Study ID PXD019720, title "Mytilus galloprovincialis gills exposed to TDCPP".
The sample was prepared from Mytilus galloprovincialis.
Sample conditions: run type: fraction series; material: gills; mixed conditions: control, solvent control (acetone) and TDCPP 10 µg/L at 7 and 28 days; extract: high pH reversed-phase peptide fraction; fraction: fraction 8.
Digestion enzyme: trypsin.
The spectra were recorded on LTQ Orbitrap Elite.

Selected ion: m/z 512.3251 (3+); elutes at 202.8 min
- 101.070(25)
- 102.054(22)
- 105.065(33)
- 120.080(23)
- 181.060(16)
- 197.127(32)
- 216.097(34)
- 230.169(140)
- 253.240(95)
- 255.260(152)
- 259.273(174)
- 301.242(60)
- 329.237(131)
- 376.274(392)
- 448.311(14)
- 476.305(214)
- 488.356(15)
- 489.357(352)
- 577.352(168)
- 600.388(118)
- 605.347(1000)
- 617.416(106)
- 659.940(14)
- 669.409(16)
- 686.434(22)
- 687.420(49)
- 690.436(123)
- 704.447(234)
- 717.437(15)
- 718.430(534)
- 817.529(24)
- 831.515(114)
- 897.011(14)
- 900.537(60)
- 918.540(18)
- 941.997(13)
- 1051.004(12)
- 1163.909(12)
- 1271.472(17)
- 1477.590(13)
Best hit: [TMT6plex]-VFELLSQLK[TMT6plex]
Conf.: 0.99
Precursor error: -0.1 ppm
Matched intensity: 86%
Backbone bonds with an ion: 8 of 8
Organism: Mytilus galloprovincialis
Observed mass: 1533.953 Da
Residues whose order the peaks leave open: none
Fragment assignments: 605.347 b3+; 718.430 b4+; 376.274 y1+; 489.357 y2+; 704.447 y4+; 476.305 b2+; 577.352 a3+; 230.169 cleaved tag; 329.237 b1+; 690.436 a4+; 600.388 y3-NH3+; 831.515 b5+; 617.416 y3+; 900.537 b6-H2O+; 301.242 a1+; 687.420 y4-NH3+; 216.097 int. SQ; 101.070 immonium Q; 817.529 y5+; 120.080 immonium F; 102.054 immonium E; 686.434 y4-H2O+; 918.540 b6+; 448.311 a2+